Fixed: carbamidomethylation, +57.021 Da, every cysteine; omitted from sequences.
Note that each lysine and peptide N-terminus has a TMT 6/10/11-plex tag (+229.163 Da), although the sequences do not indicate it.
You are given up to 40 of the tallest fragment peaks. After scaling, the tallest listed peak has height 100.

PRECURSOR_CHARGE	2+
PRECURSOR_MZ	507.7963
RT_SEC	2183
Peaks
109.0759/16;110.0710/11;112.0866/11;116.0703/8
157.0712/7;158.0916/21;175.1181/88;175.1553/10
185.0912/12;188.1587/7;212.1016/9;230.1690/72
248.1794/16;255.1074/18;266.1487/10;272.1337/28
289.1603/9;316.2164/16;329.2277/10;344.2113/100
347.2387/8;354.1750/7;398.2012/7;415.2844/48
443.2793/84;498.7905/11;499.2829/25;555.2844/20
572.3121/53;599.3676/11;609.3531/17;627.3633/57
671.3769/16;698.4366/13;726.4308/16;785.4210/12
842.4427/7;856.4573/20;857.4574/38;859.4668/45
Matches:
#1 NVPSVNR - confident
Modifications: only the fixed ones; Calculated monoisotopic mass: 1013.5821 Da; Mass error: -4.0 ppm; Explained intensity: 74%; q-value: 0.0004; Protein match: Protein FAM91A1 (Fam91a1, Q3UVG3); Species: Mus musculus
Ion assignments:
344.2113,b1
175.1181,y1
443.2793,b2
230.1690,cleaved tag
627.3633,b4
572.3121,y5
415.2844,a2
272.1337,y2-NH3
499.2829,precursor-NH3²⁺
158.0916,y1-NH3
555.2844,y5-NH3
609.3531,b4-H2O
671.3769,y6
316.2164,a1
726.4308,b5
698.4366,a5
185.0912,internal PS
112.0866,imm R-NH3
599.3676,a4
498.7905,precursor-H2O²⁺
289.1603,y2
398.2012,internal PSVN

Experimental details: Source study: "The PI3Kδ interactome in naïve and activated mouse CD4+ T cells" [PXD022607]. In terms of species, the sample is from Mus musculus. Sample details: material: CD4+ T cell blasts; extract: streptavidin affinity purification; mixed: p110δ-AviTag vs control pull-down, unstimulated vs TCR-stimulated. The peptides result from digestion with trypsin. Run on Q Exactive Plus, fragmented with HCD.